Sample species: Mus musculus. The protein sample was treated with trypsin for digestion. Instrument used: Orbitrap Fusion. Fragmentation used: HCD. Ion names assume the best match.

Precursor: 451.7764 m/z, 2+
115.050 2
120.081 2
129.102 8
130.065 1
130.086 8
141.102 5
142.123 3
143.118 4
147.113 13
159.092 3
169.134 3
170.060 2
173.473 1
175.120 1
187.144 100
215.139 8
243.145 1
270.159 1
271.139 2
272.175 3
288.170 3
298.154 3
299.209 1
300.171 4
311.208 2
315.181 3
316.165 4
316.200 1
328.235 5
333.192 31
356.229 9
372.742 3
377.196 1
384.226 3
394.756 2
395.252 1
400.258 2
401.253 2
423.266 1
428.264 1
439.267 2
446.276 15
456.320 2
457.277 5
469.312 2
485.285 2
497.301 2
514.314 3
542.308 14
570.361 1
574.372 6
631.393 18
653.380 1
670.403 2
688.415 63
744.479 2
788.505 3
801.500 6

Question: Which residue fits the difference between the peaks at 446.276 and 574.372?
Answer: That is a gap of 128.096, so it matches lysine (K) (residue mass 128.095).

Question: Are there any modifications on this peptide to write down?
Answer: The answer is no.

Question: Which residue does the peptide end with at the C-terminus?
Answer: It is lysine (K).

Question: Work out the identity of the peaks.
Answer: 147.113 (y1 +K); 333.192 (y2 +W); 446.276 (y3 +L); 574.372 (y4 +K); 788.505 (y6 +TL); 394.756 (y6^2); 457.277 (b4); 570.361 (b5 +L); 129.102 (y1-H2O); 130.086 (y1-NH3); 315.181 (y2-H2O); 316.165 (y2-NH3); 428.264 (y3-H2O); 439.267 (b4-H2O); 456.320 (int TLKL); 159.092 (imm(W))

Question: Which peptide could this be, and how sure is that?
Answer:
- NTLKLWK [99%]

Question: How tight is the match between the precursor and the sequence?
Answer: From the calculated m/z, 451.7765, an error of -0.3 ppm follows.

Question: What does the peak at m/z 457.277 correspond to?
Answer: Identity of m/z 457.277: b4 - the first 4 residues (NTLK), charge 1+.

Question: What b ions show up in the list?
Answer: b4 and b5.